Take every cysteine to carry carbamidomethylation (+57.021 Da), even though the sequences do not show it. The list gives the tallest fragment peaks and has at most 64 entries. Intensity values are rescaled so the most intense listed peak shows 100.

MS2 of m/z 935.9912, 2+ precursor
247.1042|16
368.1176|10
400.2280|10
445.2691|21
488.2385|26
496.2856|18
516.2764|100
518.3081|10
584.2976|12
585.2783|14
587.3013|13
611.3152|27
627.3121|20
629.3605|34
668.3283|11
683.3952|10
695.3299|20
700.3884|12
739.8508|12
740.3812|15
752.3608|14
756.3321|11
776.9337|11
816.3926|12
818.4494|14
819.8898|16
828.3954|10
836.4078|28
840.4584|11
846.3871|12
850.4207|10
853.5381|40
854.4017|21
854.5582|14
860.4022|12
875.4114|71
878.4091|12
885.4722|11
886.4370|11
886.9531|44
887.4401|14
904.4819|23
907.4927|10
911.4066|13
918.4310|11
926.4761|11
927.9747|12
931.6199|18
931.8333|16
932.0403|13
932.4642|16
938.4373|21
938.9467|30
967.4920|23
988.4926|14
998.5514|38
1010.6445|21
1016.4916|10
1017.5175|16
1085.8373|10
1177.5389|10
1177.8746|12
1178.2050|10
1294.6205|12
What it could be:
* VPIWDQDIQFLPGSQK (very likely)
Modifications: none; Precursor error: +2.9 ppm; Share of listed intensity explained: 22%; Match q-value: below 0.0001
Fragment annotation: 516.2764 y_5 | 629.3605 y_6 | 611.3152 b_5 | 904.4819 y_8 | 967.4920 b_8 | 854.4017 b_7 | 496.2856 b_4 | 886.4370 y_15++

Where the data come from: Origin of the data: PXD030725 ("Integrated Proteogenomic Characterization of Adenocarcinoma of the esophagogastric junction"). This one is from Homo sapiens. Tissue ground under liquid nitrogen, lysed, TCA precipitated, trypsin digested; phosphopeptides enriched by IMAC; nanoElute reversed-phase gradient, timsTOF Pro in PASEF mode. The sample: material: esophagogastric junction tissue. The digestion used trypsin.